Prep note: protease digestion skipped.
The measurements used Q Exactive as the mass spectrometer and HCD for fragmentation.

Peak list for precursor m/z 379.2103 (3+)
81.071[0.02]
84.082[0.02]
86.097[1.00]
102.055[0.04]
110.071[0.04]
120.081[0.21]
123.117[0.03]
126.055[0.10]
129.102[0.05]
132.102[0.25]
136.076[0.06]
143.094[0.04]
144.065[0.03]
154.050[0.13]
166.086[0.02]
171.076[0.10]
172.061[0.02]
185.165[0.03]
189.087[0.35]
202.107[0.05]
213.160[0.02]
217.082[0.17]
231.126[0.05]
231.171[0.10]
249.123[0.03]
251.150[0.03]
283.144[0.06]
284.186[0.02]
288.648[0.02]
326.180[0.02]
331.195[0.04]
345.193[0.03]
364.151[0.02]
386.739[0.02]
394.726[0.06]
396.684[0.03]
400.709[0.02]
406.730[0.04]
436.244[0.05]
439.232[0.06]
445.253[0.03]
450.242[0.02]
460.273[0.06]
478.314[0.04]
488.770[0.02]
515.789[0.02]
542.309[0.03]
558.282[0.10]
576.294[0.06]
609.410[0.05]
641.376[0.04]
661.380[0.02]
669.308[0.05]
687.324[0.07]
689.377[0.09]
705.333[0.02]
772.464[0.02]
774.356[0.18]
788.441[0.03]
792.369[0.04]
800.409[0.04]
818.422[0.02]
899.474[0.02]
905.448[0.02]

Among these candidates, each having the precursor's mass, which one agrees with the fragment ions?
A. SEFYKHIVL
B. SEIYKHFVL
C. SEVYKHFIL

Choice A, SEFYKHIVL.

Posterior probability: 0.99
Annotated peaks: {"84.082": "Imm-K-NH3", "86.097": "Imm-L/I", "102.055": "Imm-E", "110.071": "Imm-H", "120.081": "Imm-F", "132.102": "y1", "136.076": "Imm-Y", "189.087": "a2", "213.160": "y2-H2O", "217.082": "b2", "231.171": "y2", "251.150": "internal-HI", "364.151": "b3", "386.739": "y6++", "396.684": "b6++", "439.232": "internal-FYK", "460.273": "y7++", "478.314": "internal-KHIV", "515.789": "y8-H2O++", "542.309": "internal-YKHI", "576.294": "internal-FYKH", "609.410": "y5", "774.356": "b6-H2O", "792.369": "b6", "905.448": "b7"}